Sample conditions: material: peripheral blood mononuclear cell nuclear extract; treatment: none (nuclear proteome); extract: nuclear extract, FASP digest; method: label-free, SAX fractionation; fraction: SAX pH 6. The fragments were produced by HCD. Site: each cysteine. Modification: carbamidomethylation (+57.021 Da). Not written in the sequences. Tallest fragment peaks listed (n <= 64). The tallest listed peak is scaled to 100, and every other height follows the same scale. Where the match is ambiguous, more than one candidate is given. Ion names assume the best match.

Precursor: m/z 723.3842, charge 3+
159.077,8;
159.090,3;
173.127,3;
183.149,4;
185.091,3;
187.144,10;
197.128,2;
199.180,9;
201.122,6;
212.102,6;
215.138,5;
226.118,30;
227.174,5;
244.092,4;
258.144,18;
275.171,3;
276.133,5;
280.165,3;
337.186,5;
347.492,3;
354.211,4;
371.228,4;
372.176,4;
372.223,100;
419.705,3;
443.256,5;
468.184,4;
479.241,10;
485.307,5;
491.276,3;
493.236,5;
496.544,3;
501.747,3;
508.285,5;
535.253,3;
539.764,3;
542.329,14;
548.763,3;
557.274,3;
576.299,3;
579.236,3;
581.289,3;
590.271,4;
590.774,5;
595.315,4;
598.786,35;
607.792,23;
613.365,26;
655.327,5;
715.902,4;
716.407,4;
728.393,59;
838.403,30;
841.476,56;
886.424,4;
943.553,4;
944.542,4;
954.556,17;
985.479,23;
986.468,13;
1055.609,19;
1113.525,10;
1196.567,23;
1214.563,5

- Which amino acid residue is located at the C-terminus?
  Lysine, K.

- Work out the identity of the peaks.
  275.17 y2 +QK
372.22 y3 +P
485.31 y4 +L
542.33 y5 +G
613.37 y6 +A
728.39 y7 +D
841.48 y8 +L
954.56 y9 +L
1055.61 y10 +T
159.08 b2 +SA
258.14 b3 +V
371.23 b4 +I
508.29 b5 +H
595.32 b6 +S
838.40 b8 +EN
419.71 b8++
985.48 b9 +F
493.24 b9++
1113.53 b10 +Q
557.27 b10++
607.79 b11++ +T
354.21 y3-H2O
1196.57 b11-H2O
598.79 b11-H2O++
655.33 b12-H2O++
187.14 TL-CO internal
197.13 TL-H2O internal
199.18 LL-CO internal
215.14 TL internal
226.12 PQ internal
227.17 LL internal
244.09 EN internal
276.13 FQ internal
468.18 HSEN internal

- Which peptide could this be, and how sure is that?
  1. SAVIHSENFQTLLDAGLPQK | almost certain, 99%

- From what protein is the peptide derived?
  Heterogeneous nuclear ribonucleoprotein Q (SYNCRIP, O60506), residues 19 to 38.

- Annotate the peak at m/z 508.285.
  m/z: 508.285 | Ion: b5 | Description: the first 5 residues (SAVIH), charge 1+